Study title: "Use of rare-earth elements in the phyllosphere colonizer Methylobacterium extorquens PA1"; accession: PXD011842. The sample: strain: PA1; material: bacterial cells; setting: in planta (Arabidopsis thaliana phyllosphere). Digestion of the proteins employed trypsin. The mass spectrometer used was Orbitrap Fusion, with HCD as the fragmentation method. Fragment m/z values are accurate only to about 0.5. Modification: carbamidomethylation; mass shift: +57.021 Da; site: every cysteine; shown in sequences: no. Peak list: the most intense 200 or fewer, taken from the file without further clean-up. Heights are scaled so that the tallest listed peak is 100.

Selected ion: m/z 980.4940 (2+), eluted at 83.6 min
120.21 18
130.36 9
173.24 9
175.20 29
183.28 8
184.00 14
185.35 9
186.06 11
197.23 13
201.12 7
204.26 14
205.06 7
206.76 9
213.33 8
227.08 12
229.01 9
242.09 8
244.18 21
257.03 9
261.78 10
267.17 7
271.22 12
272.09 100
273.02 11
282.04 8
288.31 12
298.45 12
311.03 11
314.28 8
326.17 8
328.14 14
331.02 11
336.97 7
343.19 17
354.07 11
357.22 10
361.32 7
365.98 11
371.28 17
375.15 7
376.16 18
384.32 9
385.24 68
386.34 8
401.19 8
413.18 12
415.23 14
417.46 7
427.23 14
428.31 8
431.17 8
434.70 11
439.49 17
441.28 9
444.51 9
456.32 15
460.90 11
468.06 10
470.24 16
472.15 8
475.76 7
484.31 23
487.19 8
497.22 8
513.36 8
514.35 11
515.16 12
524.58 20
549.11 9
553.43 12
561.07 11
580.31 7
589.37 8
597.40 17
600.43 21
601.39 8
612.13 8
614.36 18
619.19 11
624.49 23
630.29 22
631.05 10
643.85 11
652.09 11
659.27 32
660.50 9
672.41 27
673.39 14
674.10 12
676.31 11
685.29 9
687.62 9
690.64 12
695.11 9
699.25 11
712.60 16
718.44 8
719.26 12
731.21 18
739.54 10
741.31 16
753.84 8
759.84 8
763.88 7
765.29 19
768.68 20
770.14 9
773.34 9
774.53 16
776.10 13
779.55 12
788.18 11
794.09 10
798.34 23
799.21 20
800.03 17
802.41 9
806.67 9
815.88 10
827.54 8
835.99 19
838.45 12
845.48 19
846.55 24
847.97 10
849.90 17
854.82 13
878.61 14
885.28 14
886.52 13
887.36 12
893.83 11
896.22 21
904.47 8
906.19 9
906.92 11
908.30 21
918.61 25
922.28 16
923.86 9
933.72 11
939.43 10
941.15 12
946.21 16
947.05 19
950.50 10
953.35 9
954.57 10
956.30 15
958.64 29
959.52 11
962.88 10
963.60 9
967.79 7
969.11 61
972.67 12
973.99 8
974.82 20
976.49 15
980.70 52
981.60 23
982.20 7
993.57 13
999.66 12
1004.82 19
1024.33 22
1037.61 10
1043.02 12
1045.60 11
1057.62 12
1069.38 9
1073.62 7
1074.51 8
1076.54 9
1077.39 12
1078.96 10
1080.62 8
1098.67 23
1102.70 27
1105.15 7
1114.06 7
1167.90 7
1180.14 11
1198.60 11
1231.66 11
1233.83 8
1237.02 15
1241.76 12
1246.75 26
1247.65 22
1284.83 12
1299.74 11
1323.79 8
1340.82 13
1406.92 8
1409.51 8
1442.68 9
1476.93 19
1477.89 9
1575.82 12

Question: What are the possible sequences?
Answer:
1. DGVLVTESGGSLADGQWLR (0.99)

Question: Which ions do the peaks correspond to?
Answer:
173.24	b2+
175.20	y1+
244.18	a3+
272.09	b3+
288.31	y2+
357.22	a4+
385.24	b4+
386.34	b4+ 13C
456.32	a5+ or y3-H2O+
484.31	b5+
580.31	y11++
659.27	y5+
774.53	y6+
827.54	y7-H2O+
845.48	y7+
958.64	y8+
959.52	y8+ 13C
1045.60	y9+
1102.70	y10+
1246.75	y12+
1247.65	y12+ 13C
1476.93	y14+
1477.89	y14+ 13C
1575.82	y15+